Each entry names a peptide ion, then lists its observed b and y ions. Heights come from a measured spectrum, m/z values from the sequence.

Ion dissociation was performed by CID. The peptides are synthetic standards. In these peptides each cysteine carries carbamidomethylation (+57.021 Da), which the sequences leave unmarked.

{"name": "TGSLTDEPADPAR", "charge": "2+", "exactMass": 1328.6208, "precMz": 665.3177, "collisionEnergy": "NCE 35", "data": [[246.156,5.0,"y2"],[313.666,4.0,"y6^2+"],[343.209,46.0,"y3"],[359.193,5.0,"b4"],[458.236,7.0,"y4"],[460.240,8.0,"b5"],[486.225,3.0,"y9^2+"],[529.273,4.0,"y5"],[575.267,16.0,"b6"],[586.283,8.0,"y11^2+"],[626.326,100.0,"y6"],[704.310,24.0,"b7"],[755.368,29.0,"y7"],[801.362,1.0,"b8"],[870.395,41.0,"y8"],[872.400,5.0,"b9"],[971.443,47.0,"y9"],[987.427,34.0,"b10"],[1084.527,5.0,"y10"],[1155.516,3.0,"b12"],[1171.559,2.0,"y11"]]}

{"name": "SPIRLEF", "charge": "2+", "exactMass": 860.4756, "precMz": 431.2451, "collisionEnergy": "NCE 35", "data": [[166.086,57.0,"y1"],[185.092,10.0,"b2"],[284.184,3.0,"b5^2+"],[295.129,3.0,"y2"],[298.176,5.0,"b3"],[339.203,8.0,"y5^2+"],[348.706,54.0,"b6^2+"],[387.729,44.0,"y6^2+"],[408.213,21.0,"y3"],[454.277,10.0,"b4"],[564.314,21.0,"y4"],[567.361,16.0,"b5"],[677.398,32.0,"y5"],[696.404,100.0,"b6"],[774.451,2.0,"y6"]]}

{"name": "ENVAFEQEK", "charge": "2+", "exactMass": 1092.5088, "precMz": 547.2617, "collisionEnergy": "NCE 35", "data": [[244.093,8.3,"b2"],[276.155,3.1,"y2"],[343.161,10.4,"b3"],[404.214,16.7,"y3"],[414.198,6.2,"b4"],[425.719,10.4,"y7^2+"],[533.257,96.9,"y4"],[561.267,4.2,"b5"],[680.325,100.0,"y5"],[690.309,2.1,"b6"],[751.362,82.3,"y6"],[850.430,15.6,"y7"],[947.411,2.1,"b8"]]}

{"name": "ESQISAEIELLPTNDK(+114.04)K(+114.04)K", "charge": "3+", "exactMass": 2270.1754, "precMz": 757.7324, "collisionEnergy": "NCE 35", "data": [[345.140,1.0,"b3"],[458.225,1.0,"b4"],[529.783,10.0,"y7^2+"],[586.325,4.0,"y8^2+"],[642.867,1.0,"y9^2+"],[707.388,3.0,"y10^2+"],[745.336,2.0,"b7"],[746.416,2.0,"y4"],[763.930,1.0,"y11^2+"],[828.452,6.0,"y12^2+"],[863.970,28.0,"y13^2+"],[907.486,100.0,"y14^2+"],[964.028,6.0,"y15^2+"],[1028.058,1.0,"y16^2+"],[1058.559,4.0,"y7"]]}

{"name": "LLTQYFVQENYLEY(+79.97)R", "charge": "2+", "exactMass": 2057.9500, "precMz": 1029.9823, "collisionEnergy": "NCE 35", "data": [[328.223,1.0,"b3"],[418.149,32.0,"y2"],[547.191,26.0,"y3"],[619.345,10.0,"b5"],[647.279,9.0,"y9^2+"],[660.275,47.0,"y4"],[720.813,4.0,"y10^2+"],[766.413,26.0,"b6"],[802.345,5.0,"y11^2+"],[823.339,47.0,"y5"],[865.482,52.0,"b7"],[866.374,27.0,"y12^2+"],[916.898,43.0,"y13^2+"],[937.382,64.0,"y6"],[973.440,44.0,"y14^2+"],[993.540,46.0,"b8"],[1066.424,32.0,"y7"],[1122.583,24.0,"b9"],[1194.483,37.0,"y8"],[1236.626,10.0,"b10"],[1293.551,100.0,"y9"],[1399.689,18.0,"b11"],[1440.620,88.0,"y10"],[1512.773,22.0,"b12"],[1603.683,21.0,"y11"],[1641.816,22.0,"b13"],[1832.789,3.0,"y13"],[1884.846,8.0,"b14"]]}

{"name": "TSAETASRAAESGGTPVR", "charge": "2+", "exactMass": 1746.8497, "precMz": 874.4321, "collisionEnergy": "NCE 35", "data": [[371.240,12.5,"y3"],[472.288,5.0,"y4"],[529.309,5.0,"y5"],[550.794,2.5,"y11^2+"],[586.331,10.0,"y6"],[594.310,2.5,"y12^2+"],[629.829,10.0,"y13^2+"],[648.284,2.5,"b7"],[673.363,100.0,"y7"],[680.352,75.0,"y14^2+"],[744.874,10.0,"y15^2+"],[780.392,7.5,"y16^2+"],[787.376,5.0,"b17^2+"],[802.405,15.0,"y8"],[804.385,17.5,"b8"],[823.908,10.0,"y17^2+"],[944.480,50.0,"y10"],[946.459,15.0,"b10"],[1075.501,85.0,"b11"],[1162.533,7.5,"b12"],[1219.555,5.0,"b13"],[1276.576,5.0,"b14"],[1359.698,12.5,"y14"],[1377.624,27.5,"b15"],[1573.745,17.5,"b17"]]}

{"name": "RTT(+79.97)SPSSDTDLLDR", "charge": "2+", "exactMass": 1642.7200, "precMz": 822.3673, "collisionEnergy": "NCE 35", "data": [[258.156,8.0,"b2"],[290.146,4.0,"y2"],[403.230,4.0,"y3"],[424.211,2.0,"y7^2+"],[439.170,3.0,"b3"],[456.677,3.0,"b8^2+"],[467.727,2.0,"y8^2+"],[507.200,4.0,"b9^2+"],[516.314,100.0,"y4"],[526.202,25.0,"b4"],[559.770,3.0,"y10^2+"],[603.286,1.0,"y11^2+"],[621.256,2.0,"b11^2+"],[623.255,5.0,"b5"],[631.341,9.0,"y5"],[677.798,2.0,"b12^2+"],[693.793,4.0,"y12^2+"],[710.287,8.0,"b6"],[732.389,69.0,"y6"],[735.311,1.0,"b13^2+"],[744.317,3.0,"y13^2+"],[847.416,5.0,"y7"],[912.346,28.0,"b8"],[934.448,11.0,"y8"],[1013.394,6.0,"b9"],[1021.480,10.0,"y9"],[1118.532,87.0,"y10"],[1128.421,27.0,"b10"],[1205.564,19.0,"y11"],[1241.505,3.0,"b11"],[1354.589,6.0,"b12"],[1469.616,22.0,"b13"]]}